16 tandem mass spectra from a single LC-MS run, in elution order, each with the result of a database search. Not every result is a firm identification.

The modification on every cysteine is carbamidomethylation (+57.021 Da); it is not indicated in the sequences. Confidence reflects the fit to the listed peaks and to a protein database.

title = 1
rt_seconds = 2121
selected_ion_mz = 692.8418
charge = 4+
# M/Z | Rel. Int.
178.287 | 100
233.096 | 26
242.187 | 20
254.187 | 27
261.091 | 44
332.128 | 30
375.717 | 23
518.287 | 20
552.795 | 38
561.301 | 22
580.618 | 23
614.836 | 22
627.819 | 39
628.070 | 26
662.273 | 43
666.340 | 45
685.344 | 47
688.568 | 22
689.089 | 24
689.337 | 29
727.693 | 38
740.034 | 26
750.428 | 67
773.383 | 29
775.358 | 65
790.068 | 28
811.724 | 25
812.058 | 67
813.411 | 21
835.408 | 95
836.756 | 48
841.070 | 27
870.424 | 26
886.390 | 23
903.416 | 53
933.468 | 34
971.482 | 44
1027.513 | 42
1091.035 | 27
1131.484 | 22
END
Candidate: unknown

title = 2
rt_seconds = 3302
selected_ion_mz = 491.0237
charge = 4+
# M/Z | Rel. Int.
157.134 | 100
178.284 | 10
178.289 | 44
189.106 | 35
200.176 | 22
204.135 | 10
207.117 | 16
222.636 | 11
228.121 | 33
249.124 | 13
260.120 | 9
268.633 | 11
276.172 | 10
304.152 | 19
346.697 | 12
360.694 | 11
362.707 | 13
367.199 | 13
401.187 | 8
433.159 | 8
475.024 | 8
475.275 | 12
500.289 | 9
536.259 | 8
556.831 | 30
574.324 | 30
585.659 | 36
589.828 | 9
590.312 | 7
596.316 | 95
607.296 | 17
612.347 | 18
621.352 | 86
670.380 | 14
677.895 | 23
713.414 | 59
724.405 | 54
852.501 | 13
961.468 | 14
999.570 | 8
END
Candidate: CIYVAIGQKAST(-h2o)ISNVVR - 25%; CIYVAIGQKAS(-h2o)TISNVVR - 10%; other - 65%
Localization is not certain.
Labelled peaks, taking the likeliest candidate:
536.259	b4
574.324	y5
596.316	b11++
607.296	b5
612.347	y12-H2O++
621.352	y12++
670.380	y6-NH3
677.895	y13++
713.414	y14++

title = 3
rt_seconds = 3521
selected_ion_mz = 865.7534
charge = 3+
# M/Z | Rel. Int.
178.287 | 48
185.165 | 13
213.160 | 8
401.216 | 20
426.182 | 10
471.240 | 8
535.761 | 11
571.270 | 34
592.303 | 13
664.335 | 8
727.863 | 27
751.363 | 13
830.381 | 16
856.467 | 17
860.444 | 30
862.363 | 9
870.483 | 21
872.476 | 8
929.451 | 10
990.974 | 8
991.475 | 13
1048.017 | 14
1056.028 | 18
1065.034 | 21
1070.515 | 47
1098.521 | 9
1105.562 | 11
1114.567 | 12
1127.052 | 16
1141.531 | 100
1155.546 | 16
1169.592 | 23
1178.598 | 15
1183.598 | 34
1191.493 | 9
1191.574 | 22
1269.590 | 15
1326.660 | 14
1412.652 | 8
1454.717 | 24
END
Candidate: ERLEEVNAELE(me)QPDVWNEPER - 40%; other - 60%
Labelled peaks:
401.216	y3
471.240	b8++
535.761	b9++
571.270	y9++
592.303	b10++
727.863	b12++
830.381	y6
929.451	y7
1070.515	b9
1141.531	y9
1155.546	y19++
1183.598	b10
1269.590	y10
1326.660	b11
1412.652	y11
1454.717	b12

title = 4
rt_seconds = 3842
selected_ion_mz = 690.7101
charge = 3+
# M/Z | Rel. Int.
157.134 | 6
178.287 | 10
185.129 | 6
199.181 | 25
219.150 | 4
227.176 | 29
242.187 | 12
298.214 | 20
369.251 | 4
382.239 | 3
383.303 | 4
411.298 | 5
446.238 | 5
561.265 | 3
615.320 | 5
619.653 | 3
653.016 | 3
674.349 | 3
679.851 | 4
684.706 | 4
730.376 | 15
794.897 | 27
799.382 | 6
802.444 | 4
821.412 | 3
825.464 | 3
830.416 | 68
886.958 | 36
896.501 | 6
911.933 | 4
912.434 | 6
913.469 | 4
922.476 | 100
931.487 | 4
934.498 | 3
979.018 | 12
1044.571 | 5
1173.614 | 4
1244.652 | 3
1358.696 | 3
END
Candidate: ILALAETNAELEKLDAE(me)GR - 80%; other - 20%
Labelled peaks:
157.134	int LA-CO
185.129	int LA
199.181	a2
227.176	b2
242.187	int KL
298.214	b3
369.251	int LALA
383.303	a4
411.298	b4
446.238	y4
561.265	y5
615.320	y17+++
653.016	y18+++
674.349	y6
679.851	y12++
684.706	p-H2O+++
730.376	y13++
794.897	y14++
802.444	y7
821.412	y15-H2O++
830.416	y15++
886.958	y16++
913.469	y8-H2O
922.476	y17++
931.487	y8
979.018	y18++
1044.571	y9
1173.614	y10
1244.652	y11
1358.696	y12

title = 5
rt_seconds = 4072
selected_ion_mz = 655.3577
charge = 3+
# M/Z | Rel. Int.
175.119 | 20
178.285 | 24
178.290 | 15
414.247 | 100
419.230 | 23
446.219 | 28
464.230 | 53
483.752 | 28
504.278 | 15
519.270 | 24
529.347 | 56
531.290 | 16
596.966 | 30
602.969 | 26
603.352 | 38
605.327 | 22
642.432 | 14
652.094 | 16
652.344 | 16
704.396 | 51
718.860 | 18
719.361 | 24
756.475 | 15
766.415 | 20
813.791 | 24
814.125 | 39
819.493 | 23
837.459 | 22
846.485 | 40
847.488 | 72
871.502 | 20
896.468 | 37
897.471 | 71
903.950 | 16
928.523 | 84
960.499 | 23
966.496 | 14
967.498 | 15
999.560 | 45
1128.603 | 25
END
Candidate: LTGFGGVVGNVTNSGSLDLR selected as M+1 - 25%; other - 75%
Labelled peaks:
175.119	y1
419.230	b4
531.290	y10++
603.352	y5

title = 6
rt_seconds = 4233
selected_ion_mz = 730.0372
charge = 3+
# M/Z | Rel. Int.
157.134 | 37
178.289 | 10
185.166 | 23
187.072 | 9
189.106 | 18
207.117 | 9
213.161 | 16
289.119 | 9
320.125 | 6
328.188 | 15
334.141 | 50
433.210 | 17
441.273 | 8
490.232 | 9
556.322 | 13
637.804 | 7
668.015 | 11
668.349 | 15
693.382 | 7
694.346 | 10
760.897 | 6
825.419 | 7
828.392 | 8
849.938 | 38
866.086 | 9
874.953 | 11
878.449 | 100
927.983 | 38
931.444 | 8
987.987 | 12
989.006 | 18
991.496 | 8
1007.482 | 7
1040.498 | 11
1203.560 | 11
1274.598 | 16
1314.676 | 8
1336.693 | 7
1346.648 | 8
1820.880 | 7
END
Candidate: DAFVGPTLIAYSMEHPGAAAR(me) - 80%; other - 20%
Labelled peaks:
187.072	b2
334.141	b3
433.210	b4
490.232	b5
556.322	y6
637.804	y12++
668.015	y19+++
668.349	y19+++ M+1
693.382	y7
694.346	y13++
849.938	y16++
878.449	y17++
927.983	y18++
1040.498	y10
1203.560	y11
1274.598	y12

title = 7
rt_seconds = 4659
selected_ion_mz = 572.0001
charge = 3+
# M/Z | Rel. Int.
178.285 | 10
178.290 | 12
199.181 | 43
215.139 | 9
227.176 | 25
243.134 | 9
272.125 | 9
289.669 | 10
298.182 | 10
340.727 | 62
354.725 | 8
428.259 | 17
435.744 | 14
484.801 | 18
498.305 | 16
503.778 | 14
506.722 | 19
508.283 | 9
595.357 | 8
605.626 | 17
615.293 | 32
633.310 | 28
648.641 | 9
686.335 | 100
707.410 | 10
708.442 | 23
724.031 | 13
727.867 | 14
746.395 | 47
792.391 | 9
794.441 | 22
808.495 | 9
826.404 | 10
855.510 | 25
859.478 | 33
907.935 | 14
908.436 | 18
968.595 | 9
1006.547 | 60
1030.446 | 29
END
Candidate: VGVKNPLFLLDE(me)IDK - 20%; VGVKNPLFLLD(me)EIDK - 10%; VGVKNPLFLLDEID(me)K - 10%; other - 60%
Localization is not certain.
Labelled peaks, taking the likeliest candidate:
199.181	int LL-CO
227.176	int LL
289.669	b6-NH3++
298.182	b6++
354.725	b7++
428.259	b8++
484.801	b9++
498.305	b5
503.778	y8++
595.357	b6
633.310	y5
708.442	b7
746.395	y6
855.510	b8
859.478	y7
968.595	b9
1006.547	y8

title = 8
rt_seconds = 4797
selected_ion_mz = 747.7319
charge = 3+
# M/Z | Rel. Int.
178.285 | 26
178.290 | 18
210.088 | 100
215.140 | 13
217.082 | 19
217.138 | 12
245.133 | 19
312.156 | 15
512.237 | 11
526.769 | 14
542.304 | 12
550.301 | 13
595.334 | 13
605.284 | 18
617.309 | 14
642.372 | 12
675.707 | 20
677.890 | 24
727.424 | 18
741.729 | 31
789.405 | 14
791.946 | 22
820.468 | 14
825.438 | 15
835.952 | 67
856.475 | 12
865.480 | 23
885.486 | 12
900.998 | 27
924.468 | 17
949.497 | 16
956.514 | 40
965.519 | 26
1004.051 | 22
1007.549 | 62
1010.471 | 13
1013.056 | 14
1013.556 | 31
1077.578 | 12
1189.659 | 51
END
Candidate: SELE(-h2o)AFEVALENVRPTVEVK - 40%; other - 60%
Labelled peaks:
217.082	b2
312.156	b3-H2O
512.237	b5
642.372	y11++
675.707	y18+++
677.890	y12++
727.424	y13++
741.729	p-H2O+++
791.946	y14++
856.475	y15-H2O++
865.480	y15++
900.998	y16++
956.514	y17++
1004.051	y18-H2O++
1013.056	y18++
1013.556	y18++ M+1
1077.578	y19++

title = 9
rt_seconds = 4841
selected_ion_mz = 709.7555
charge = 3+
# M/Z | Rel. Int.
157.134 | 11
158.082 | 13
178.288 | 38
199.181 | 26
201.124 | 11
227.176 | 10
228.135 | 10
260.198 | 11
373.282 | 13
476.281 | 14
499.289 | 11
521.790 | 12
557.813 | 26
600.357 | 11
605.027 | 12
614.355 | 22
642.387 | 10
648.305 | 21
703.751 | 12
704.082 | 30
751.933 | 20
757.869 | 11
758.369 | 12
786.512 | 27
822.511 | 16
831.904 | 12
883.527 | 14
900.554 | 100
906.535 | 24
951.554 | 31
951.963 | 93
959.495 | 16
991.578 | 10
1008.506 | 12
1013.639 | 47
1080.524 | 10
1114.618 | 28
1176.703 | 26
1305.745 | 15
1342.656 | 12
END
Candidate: LNKE(me)PIIEYLNSNIVLLK - 80%; LNK(me)EPIIEYLNSNIVLLK - 10%
Localization is not certain.
Species: Escherichia coli
Labelled peaks, taking the likeliest candidate:
199.181	int II-CO
227.176	int II
228.135	b2
260.198	y2
373.282	y3
476.281	b8++
499.289	b4
557.813	b9++
614.355	b10++
703.751	p-H2O+++
704.082	p-NH3+++
786.512	y7
822.511	b7
883.527	y8-NH3
900.554	y8
951.554	b8
1013.639	y9
1114.618	b9
1176.703	y10
1305.745	y11

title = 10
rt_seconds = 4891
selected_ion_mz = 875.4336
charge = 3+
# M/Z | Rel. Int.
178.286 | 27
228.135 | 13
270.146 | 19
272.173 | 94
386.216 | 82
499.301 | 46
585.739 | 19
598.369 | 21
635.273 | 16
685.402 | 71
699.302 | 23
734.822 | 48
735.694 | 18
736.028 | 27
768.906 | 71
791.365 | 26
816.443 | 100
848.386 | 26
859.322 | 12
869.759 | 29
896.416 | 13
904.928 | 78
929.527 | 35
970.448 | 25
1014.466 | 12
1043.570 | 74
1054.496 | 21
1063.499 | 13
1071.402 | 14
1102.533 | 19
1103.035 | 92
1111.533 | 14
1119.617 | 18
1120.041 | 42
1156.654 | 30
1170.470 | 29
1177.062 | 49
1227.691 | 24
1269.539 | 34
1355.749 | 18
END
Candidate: SLSCHNCPDVVQALNLMSVLNPR - 99%
Species: Escherichia coli
Order not fixed by the main ion series: S1-C7, P8-D9, P22-R23
Labelled peaks:
228.135	int VQ
270.146	b3-H2O
272.173	y2
386.216	y3
499.301	y4
585.739	b10++
598.369	y5
635.273	b11++
685.402	y6
699.302	b12++
734.822	b13++
791.365	b14++
816.443	y7
848.386	b15++
859.322	b7
869.759	p-NH3+++
896.416	b16-NH3++
904.928	b16++
929.527	y8
970.448	b17++
1043.570	y9
1054.496	b19-H2O++
1063.499	b19++
1071.402	b9
1111.533	b20-NH3++
1120.041	b20++
1156.654	y10
1170.470	b10
1177.062	b21++
1227.691	y11
1269.539	b11
1355.749	y12

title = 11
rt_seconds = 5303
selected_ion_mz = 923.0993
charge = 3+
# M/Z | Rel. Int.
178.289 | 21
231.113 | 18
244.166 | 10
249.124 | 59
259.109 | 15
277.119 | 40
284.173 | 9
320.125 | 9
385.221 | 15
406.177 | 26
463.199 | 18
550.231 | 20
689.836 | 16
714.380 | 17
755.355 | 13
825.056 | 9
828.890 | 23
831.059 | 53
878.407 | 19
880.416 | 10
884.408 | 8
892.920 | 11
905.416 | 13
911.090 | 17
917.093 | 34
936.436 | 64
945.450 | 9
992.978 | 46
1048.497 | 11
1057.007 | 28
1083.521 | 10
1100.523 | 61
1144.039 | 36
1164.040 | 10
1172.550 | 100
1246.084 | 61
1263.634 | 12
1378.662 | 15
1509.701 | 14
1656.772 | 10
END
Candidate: EFFGSSQLSQFMDQNN(-nh3)PLSEITHK - 30%; EFFGSSQLSQFMDQN(-nh3)NPLSEITHK - 30%; EFFGSSQLSQFMDQ(-nh3)NNPLSEITHK - 10%; other - 30%
Localization is not certain.
Labelled peaks, taking the likeliest candidate:
249.124	a2
259.109	b2-H2O
277.119	b2
284.173	y2
385.221	y3
406.177	b3-H2O
463.199	b4-H2O
550.231	b5-H2O
689.836	y12++
714.380	y6
755.355	y13++
828.890	y14++
831.059	y22+++
878.407	b8-H2O
884.408	y15-NH3++
892.920	y15++
917.093	p-H2O+++
936.436	y16++
992.978	y17++
1048.497	y18-NH3++
1057.007	y18++
1100.523	y19++
1144.039	y20++
1164.040	y21-NH3++
1172.550	y21++
1246.084	y22++
1263.634	y11
1378.662	y12
1509.701	y13
1656.772	y14

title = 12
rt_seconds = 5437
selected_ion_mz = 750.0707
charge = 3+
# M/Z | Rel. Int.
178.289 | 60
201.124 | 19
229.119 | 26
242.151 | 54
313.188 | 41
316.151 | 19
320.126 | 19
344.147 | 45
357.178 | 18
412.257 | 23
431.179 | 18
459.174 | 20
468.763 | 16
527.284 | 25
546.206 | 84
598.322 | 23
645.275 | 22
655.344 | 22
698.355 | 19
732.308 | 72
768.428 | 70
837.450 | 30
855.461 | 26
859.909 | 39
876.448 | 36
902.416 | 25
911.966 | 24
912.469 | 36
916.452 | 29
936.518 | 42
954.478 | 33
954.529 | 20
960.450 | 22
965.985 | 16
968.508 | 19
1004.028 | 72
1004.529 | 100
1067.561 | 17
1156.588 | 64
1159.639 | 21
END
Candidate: unknown

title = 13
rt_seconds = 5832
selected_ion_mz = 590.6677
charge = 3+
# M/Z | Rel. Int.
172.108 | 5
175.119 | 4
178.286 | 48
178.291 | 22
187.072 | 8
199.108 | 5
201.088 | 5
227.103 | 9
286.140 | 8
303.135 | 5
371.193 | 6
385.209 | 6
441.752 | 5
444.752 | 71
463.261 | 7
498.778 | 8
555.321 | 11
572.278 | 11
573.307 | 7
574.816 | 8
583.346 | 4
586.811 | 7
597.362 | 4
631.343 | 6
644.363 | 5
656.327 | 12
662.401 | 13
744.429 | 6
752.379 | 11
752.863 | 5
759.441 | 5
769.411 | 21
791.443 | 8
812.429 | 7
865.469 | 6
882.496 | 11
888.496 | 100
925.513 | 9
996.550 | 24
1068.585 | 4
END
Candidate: GEVLE(me)NLIPEAFAVVR - 80%; GE(me)VLENLIPEAFAVVR - 5%; other - 15%
Localization is not certain.
Species: Escherichia coli
Labelled peaks, taking the likeliest candidate:
175.119	y1
187.072	b2
199.108	int PE-CO
201.088	int EA
227.103	int PE
286.140	b3
371.193	int LE(me)N
444.752	y8++
656.327	b6
662.401	y6
752.379	b7-NH3
769.411	b7
791.443	y7
865.469	b8-NH3
882.496	b8
888.496	y8

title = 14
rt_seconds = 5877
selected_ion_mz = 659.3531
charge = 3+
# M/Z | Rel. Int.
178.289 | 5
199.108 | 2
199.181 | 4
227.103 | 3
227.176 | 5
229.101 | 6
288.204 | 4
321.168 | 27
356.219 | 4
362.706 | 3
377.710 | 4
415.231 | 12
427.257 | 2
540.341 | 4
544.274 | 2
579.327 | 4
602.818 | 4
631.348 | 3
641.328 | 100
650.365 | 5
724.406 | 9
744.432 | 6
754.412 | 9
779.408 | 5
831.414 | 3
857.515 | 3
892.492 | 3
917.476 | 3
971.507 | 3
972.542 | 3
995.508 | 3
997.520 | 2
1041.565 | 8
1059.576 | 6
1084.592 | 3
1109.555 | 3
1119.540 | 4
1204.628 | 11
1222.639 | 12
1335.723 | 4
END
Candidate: ILELAGFLDSYIPEPE(me)R - 85%; other - 15%
Species: Escherichia coli
Order not fixed by the main ion series: L4-A5, G6-F7, P15-R17
Labelled peaks:
199.108	int PE-CO
199.181	a2
227.103	int PE
227.176	b2
321.168	y5++
356.219	b3
377.710	y6++
415.231	y3
427.257	int LELA
540.341	b5
544.274	y4
641.328	y5
744.432	b7
754.412	y6
857.515	b8
917.476	y7
972.542	b9
1041.565	b10-H2O
1059.576	b10
1119.540	y9
1204.628	b11-H2O
1222.639	b11
1335.723	b12

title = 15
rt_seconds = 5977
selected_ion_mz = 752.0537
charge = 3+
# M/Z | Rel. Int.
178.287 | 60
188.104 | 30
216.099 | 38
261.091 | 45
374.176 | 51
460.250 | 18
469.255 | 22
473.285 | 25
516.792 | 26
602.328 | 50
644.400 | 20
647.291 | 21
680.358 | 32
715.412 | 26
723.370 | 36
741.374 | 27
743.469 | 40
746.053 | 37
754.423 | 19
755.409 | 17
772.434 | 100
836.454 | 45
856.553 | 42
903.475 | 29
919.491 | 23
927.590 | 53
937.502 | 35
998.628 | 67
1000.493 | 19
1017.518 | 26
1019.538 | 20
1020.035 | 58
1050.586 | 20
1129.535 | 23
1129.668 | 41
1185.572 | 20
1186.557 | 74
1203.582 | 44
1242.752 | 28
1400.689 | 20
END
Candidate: unidentified

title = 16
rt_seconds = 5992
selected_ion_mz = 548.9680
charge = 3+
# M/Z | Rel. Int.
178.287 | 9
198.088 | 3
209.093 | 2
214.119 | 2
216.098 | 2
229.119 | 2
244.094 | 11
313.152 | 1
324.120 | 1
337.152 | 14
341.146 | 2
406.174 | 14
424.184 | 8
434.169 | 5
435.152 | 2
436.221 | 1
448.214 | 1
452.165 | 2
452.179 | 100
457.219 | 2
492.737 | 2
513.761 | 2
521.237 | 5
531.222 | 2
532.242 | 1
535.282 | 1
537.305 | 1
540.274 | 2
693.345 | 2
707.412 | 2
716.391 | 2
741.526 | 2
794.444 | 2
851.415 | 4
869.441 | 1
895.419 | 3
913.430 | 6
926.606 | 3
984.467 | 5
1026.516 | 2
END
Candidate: none found

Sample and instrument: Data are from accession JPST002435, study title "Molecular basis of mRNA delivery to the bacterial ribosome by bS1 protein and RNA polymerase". The sample comes from Escherichia coli. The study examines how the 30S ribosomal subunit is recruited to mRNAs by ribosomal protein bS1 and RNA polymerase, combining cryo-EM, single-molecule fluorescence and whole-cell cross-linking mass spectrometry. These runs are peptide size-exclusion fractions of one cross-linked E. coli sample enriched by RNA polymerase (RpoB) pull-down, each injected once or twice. Sample conditions: fraction: peptide SEC fraction 8. Digested with trypsin. Precursors were fragmented using HCD; instrument: Orbitrap Fusion Lumos.